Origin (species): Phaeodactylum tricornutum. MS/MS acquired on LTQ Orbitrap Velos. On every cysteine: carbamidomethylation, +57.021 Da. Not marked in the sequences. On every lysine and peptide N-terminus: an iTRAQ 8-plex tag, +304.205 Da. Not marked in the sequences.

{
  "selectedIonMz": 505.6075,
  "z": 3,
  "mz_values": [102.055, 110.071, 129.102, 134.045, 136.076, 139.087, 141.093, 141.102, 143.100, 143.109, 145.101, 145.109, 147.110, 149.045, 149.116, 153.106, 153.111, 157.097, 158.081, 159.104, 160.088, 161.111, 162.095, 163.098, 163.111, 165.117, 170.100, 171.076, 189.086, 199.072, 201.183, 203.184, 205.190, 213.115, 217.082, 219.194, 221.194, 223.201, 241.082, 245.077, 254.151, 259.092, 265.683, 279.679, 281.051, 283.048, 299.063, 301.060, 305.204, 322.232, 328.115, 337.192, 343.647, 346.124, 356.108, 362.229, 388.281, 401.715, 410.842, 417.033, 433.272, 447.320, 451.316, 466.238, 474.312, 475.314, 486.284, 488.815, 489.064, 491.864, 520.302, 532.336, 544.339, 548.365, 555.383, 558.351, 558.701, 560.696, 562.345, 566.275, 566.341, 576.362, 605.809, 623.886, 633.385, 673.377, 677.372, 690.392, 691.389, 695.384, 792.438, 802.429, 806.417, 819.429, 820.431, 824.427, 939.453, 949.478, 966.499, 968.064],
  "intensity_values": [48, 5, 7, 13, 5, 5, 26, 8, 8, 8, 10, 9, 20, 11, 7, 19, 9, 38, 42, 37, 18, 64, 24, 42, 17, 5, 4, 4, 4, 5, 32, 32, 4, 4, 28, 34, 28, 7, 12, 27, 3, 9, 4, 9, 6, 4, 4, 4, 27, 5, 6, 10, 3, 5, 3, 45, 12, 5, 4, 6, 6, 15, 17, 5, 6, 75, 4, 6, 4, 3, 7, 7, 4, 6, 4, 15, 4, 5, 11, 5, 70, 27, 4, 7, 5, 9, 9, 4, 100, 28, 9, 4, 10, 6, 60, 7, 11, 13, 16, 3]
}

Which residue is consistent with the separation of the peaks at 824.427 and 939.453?
A difference of 115.026 is observed; it matches aspartate (D), residue mass 115.027.

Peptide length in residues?
8 residues long.

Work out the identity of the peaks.
134.045: y1 +D
566.341: y2 +K
695.384: y3 +E
824.427: y4 +E
939.453: y5 +D
362.229: b1 +G
475.314: b2 +L
576.362: b3 +T
691.389: b4 +D
820.431: b5 +E
949.478: b6 +E
677.372: y3-H2O
806.417: y4-H2O
558.351: b3-H2O
673.377: b4-H2O
802.429: b5-H2O
447.320: a2
548.365: a3
792.438: a5
328.115: int(TDE-H2O)
346.124: int(TDE)
102.055: imm E

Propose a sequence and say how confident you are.
GLTDEEKD
Estimated confidence: 99%

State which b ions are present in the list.
b1, b2, b3, b4, b5 and b6.

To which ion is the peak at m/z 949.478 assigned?
m/z 949.478 is b6: the first 6 residues (GLTDEE), charge 1+.

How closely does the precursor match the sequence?
The mass error is -5.2 ppm, as the calculated m/z is 505.6101.

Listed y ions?
y1, y2, y3, y4 and y5.